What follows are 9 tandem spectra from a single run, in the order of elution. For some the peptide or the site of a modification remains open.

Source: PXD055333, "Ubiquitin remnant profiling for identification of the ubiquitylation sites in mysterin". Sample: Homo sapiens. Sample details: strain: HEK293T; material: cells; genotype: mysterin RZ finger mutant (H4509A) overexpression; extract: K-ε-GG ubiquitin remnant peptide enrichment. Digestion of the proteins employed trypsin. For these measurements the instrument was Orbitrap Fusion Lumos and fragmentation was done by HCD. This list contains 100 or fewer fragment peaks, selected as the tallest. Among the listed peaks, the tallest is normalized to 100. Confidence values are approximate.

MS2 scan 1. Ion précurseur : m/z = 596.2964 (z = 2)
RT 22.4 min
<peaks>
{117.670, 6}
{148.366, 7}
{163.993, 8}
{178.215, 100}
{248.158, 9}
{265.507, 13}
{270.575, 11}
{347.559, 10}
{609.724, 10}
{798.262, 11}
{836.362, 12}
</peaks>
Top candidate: K(+114.04)IEQDTDTK
Probability correct: 90%
Lower-ranked matches: none found
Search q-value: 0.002
Stretches of unproven order: K1-I2, E3-D7, T8-K9
Fragment matches:
248.158: y2
836.362: y7

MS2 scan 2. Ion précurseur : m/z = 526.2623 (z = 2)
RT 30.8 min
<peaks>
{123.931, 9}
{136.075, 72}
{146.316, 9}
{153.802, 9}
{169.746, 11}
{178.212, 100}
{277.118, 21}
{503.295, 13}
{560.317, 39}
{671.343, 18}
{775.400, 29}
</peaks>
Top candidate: (+42.01)-AYSQGGGK(+114.04)K
Probability correct: 75%
Lower-ranked matches: (+42.01)-AYSQGGGKK(+114.04) 10%
These differ only in where the modification sits.
Fragment matches under the best match:
136.075: imm Y
277.118: b2
503.295: y4
560.317: y5
671.343: y6-NH3
775.400: y7

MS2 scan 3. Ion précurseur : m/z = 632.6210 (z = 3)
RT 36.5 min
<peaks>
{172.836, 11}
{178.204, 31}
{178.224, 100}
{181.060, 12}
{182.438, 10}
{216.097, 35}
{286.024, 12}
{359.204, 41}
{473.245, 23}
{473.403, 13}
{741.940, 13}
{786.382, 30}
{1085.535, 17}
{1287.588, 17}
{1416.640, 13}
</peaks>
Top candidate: SQTYESDGK(+114.04)NQANPSR
Probability correct: 90%
Lower-ranked matches: none found
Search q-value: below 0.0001
Stretches of unproven order: S1-Q2, T3-Y4, S6-D7, G8-K9, N10-A12, P14-R16
Fragment matches:
216.097: b2
359.204: y3
473.245: y4
786.382: y7
1085.535: y9
1287.588: y11
1416.640: y12

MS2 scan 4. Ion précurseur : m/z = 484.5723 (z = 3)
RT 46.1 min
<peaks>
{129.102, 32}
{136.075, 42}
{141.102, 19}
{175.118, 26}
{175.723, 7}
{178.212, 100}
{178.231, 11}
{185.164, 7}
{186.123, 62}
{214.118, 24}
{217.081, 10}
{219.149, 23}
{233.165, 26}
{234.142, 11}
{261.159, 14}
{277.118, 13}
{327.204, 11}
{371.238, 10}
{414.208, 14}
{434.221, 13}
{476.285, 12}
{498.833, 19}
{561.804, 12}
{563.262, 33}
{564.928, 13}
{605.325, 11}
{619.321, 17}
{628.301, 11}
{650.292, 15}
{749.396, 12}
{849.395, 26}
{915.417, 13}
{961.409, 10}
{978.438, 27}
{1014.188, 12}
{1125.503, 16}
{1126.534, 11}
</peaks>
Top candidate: NVIFEDEEK(+114.04)SK
Probability correct: 98%
Lower-ranked matches: none found
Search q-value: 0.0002
Stretches of unproven order: N1-V2, D6-E7, S10-K11
Fragment matches:
129.102: y1-H2O
186.123: a2
214.118: b2
234.142: y2
327.204: b3
476.285: y3
563.262: y8²⁺
605.325: y4
849.395: y6
961.409: y7-NH3
978.438: y7
1125.503: y8

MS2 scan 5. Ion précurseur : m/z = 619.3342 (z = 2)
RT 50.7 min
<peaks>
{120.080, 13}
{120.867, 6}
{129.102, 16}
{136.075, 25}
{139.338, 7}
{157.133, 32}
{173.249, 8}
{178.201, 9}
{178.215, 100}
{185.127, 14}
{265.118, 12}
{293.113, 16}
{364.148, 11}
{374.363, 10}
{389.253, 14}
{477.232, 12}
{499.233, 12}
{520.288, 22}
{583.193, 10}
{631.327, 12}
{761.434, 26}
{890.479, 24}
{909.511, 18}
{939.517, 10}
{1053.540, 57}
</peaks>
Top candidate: AIYELQMK(+114.04)K
Probability correct: 95%
Lower-ranked matches: none found
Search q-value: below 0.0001
Stretches of unproven order: A1-I2, L5-Q6, K8-K9
Fragment matches:
129.102: y1-H2O
136.075: imm Y
157.133: a2
185.127: b2
265.118: internal YE-CO
293.113: internal YE
389.253: y2
477.232: b4
520.288: y3
631.327: y4-NH3
761.434: y5
890.479: y6
1053.540: y7

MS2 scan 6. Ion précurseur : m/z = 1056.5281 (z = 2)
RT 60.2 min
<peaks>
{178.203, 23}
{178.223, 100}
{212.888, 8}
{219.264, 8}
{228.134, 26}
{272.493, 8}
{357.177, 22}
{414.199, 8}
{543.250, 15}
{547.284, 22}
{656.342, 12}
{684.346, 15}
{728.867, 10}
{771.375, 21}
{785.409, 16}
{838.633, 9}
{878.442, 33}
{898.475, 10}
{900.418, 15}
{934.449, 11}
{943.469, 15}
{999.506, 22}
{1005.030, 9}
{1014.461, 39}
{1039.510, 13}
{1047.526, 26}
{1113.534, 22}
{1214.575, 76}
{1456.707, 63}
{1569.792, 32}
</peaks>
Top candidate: NLEWLK(+114.04)TVNESHGSVER
Probability correct: 99%
Lower-ranked matches: none found
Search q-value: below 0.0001
Stretches of unproven order: N1-L2, G13-R17
Fragment matches:
228.134: b2
357.177: b3
543.250: b4
547.284: y5
656.342: b5
684.346: y6
728.867: y12²⁺
771.375: y7
785.409: y13²⁺
878.442: y14²⁺
898.475: b6
900.418: y8
934.449: y15-NH3²⁺
999.506: b7
1014.461: y9
1047.526: p-H2O²⁺
1113.534: y10
1214.575: y11
1456.707: y12
1569.792: y13

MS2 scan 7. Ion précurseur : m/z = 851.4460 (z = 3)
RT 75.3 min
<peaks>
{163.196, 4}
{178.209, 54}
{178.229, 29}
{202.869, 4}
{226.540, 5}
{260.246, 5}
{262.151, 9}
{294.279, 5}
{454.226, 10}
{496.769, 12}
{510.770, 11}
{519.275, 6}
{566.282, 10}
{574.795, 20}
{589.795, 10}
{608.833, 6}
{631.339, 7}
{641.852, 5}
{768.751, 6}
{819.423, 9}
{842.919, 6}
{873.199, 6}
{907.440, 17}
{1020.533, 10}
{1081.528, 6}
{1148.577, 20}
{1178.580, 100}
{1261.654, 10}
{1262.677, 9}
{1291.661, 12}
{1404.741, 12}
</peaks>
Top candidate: ANALHATNNLQIIPDFSLK(+114.04)DSR
Probability correct: 90%
Lower-ranked matches: none found
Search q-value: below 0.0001
Stretches of unproven order: A1-N9, D15-F16, S17-D20, S21-R22
Fragment matches:
262.151: y2
454.226: b9²⁺
510.770: b10²⁺
566.282: b11-NH3²⁺
574.795: b11²⁺
589.795: y9²⁺
631.339: b12²⁺
819.423: y6
907.440: b9
1020.533: b10
1081.528: y8
1148.577: b11
1178.580: y9
1261.654: b12
1291.661: y10
1404.741: y11

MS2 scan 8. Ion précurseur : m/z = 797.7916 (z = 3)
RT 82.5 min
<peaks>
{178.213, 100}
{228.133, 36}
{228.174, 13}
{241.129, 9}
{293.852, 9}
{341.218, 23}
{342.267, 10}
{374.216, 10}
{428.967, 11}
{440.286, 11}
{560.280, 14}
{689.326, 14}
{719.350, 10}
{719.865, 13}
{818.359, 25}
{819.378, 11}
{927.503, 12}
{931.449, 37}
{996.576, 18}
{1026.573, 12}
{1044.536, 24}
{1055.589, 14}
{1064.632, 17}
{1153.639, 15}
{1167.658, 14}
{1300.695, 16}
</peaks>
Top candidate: LNLVVKPLEK(+114.04)VLLEEGEAQR
Probability correct: 65%
Lower-ranked matches: LNLVVK(+114.04)PLEKVLLEEGEAQR 25%
These differ only in where the modification sits.
Fragment matches under the best match:
228.133: b2
341.218: b3
374.216: y3
440.286: b4
560.280: y5
689.326: y6
818.359: y7
931.449: y8
1044.536: y9

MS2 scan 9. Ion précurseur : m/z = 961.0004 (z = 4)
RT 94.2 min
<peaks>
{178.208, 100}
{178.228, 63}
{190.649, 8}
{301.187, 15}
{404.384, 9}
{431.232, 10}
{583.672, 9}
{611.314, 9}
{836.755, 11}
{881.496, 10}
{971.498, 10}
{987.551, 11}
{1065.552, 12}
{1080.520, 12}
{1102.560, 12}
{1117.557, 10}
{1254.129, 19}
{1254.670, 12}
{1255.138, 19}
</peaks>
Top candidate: K(+114.04)PAFNLSAFGTLSPSLGNSSILKTSQLGDSPFYPGK
Probability correct: 40%
Lower-ranked matches: KPAFNLSAFGTLSPSLGNSSILK(+114.04)TSQLGDSPFYPGK 20%
These differ only in where the modification sits.
Fragment matches under the best match:
301.187: y3
611.314: y5
1080.520: y10
1102.560: b21²⁺